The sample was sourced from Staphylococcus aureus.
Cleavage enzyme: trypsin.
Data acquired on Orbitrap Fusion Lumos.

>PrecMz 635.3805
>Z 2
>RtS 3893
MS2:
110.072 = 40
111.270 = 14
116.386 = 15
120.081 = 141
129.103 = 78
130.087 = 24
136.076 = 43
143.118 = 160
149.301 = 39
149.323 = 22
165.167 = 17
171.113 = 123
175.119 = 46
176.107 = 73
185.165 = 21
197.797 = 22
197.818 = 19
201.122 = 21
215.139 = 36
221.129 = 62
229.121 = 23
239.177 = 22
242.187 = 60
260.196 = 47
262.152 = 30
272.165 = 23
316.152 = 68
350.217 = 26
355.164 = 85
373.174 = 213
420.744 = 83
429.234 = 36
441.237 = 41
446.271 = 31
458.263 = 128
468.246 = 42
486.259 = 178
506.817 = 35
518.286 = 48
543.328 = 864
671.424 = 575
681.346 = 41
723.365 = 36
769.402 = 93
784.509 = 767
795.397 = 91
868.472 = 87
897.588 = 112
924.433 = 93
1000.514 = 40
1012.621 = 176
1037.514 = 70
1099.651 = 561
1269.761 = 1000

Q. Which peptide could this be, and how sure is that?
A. GLSDILKPALSR - 99%

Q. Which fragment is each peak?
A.
m/z 143.118: a2
m/z 171.113: b2
m/z 175.119: y1
m/z 229.121: internal-DI
m/z 242.187: internal-LK
m/z 262.152: y2
m/z 316.152: internal-LSD
m/z 355.164: b4-H2O
m/z 373.174: b4
m/z 429.234: internal-LSDI
m/z 446.271: y4
m/z 458.263: a5
m/z 468.246: b5-H2O
m/z 486.259: b5
m/z 506.817: y9 2+
m/z 543.328: y5
m/z 671.424: y6
m/z 784.509: y7
m/z 897.588: y8
m/z 1012.621: y9
m/z 1099.651: y10
m/z 1269.761: precursor
Likely co-fragmented peptide: FTLVHNGVIENYEELK/3 at m/z 635.66, with y2 260.196, y4 518.286, y5 681.346, b7 769.402, y6 795.397, b8 868.472, y7 924.433, y8 1037.514